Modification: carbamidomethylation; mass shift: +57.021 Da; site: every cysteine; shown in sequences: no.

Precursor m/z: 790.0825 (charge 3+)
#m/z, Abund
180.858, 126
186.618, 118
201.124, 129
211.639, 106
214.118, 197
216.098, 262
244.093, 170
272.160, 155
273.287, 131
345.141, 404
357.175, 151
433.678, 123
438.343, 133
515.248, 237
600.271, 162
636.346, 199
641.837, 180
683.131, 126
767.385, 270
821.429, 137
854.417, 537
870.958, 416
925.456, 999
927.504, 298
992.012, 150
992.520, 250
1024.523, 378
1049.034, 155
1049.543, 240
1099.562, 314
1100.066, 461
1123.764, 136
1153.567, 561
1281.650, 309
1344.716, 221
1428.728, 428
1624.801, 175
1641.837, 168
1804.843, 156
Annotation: 201.124 -> internal VT | 214.118 -> internal VN | 216.098 -> internal TN | 244.093 -> internal NE | 272.160 -> b3 | 345.141 -> internal TNE | 357.175 -> internal NEI | 515.248 -> b5 | 636.346 -> y5 | 767.385 -> y6 | 821.429 -> y14++ | 854.417 -> y7 | 870.958 -> y15++ | 925.456 -> y8 | 927.504 -> y16++ | 992.012 -> y17++ | 992.520 -> y17++ M+1 | 1024.523 -> y9 | 1049.034 -> y18++ | 1049.543 -> y18++ M+1 | 1099.562 -> y19++ | 1100.066 -> y19++ M+1 | 1153.567 -> y10 | 1281.650 -> y11 | 1344.716 -> b12 | 1428.728 -> y12 | 1624.801 -> y14-NH3 | 1641.837 -> y14
Best candidate: AVTNEIVNVFKEVASMNSLFR (confident)
Formula: C105H170N28O32S
Mass error: +0.0 ppm
Explained intensity: 85%
Source protein: Lon protease homolog, mitochondrial (PIM1, G0S8D7)
Location: 372-392
Measured neutral mass: 2367.226 Da

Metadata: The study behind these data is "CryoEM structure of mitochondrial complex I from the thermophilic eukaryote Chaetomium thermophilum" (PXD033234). The sample is from Thermochaetoides thermophila. Recorded for this sample: material: purified mitochondrial complex I. The protease used was trypsin. Fragment spectra were generated by HCD and measured on Orbitrap Fusion Lumos.